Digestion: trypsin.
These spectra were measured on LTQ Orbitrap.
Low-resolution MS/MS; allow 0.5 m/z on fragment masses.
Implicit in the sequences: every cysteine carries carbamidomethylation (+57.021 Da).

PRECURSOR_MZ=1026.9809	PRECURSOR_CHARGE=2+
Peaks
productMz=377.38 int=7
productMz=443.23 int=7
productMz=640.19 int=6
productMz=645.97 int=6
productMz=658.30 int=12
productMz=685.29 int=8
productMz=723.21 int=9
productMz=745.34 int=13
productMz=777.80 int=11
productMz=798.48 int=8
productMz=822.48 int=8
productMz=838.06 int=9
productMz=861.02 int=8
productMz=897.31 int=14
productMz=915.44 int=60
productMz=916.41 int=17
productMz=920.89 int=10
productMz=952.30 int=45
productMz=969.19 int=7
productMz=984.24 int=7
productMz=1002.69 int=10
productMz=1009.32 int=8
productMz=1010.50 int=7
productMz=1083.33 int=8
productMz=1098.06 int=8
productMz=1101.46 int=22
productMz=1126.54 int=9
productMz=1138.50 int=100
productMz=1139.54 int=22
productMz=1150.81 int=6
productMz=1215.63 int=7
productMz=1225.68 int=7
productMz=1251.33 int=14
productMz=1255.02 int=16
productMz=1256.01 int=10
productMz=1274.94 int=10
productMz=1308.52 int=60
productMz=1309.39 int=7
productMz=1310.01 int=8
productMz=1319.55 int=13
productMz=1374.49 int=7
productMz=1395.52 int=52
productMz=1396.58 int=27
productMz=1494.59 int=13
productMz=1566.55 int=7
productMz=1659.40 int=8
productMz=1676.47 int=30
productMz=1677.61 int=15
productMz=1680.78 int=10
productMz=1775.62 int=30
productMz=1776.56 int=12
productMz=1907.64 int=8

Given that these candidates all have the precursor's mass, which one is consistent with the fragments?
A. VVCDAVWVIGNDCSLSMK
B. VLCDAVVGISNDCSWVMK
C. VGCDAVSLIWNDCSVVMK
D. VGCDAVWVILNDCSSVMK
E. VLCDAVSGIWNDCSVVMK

Option E. The counts of b and y ions that match are 1 for A, 9 for B, 11 for C, 3 for D and 18 for E.

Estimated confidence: 99%
Explained peaks: 377.38 is y3+, 640.19 is b6-H2O+, 645.97 is y11-H2O++, 658.30 is b6+, 723.21 is y6+, 745.34 is b7+, 838.06 is y7+, 897.31 is b9-H2O+, 915.44 is b9+, 916.41 is b9+ iso1, 920.89 is y16++, 952.30 is y8+, 1083.33 is b10-H2O+, 1101.46 is b10+, 1138.50 is y9+, 1139.54 is y9+ iso1, 1215.63 is b11+, 1251.33 is y10+, 1308.52 is y11+, 1309.39 is y11+ iso1, 1395.52 is y12+, 1396.58 is y12+ iso1, 1494.59 is y13+, 1676.47 is b15+, 1677.61 is b15+ iso1, 1680.78 is y15+, 1775.62 is b16+, 1776.56 is b16+ iso1